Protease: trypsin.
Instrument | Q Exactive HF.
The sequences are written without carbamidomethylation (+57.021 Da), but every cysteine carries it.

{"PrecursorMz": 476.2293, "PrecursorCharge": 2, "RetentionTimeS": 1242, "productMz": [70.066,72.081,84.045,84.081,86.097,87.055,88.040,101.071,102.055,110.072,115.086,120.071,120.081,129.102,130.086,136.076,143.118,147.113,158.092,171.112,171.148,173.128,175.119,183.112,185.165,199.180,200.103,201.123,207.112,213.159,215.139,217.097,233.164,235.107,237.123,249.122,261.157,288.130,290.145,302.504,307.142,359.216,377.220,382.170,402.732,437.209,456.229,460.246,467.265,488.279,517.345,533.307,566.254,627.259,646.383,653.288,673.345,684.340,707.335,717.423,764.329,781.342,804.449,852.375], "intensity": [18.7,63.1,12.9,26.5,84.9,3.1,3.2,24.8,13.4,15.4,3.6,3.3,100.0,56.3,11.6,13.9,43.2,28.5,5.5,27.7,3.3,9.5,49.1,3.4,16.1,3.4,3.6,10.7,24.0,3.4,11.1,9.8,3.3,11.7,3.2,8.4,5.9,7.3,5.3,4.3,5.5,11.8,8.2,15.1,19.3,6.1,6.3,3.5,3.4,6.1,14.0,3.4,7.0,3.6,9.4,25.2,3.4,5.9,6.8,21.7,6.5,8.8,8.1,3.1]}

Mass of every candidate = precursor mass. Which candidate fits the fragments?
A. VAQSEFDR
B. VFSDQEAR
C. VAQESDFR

(A)
For the b and y ions, the match counts are 8 for A, 2 for B and 6 for C.

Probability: 99%
Fragment annotation:
72.081 → imm. V
84.045 → imm. E-H2O
88.040 → imm. D
101.071 → imm. Q
102.055 → imm. E
120.081 → imm. F
143.118 → a2
158.092 → y1-NH3
171.112 → b2
175.119 → y1
290.145 → y2
382.170 → y6-H2O(2+)
437.209 → y3
566.254 → y4
653.288 → y5
764.329 → y6-NH3
781.342 → y6
852.375 → y7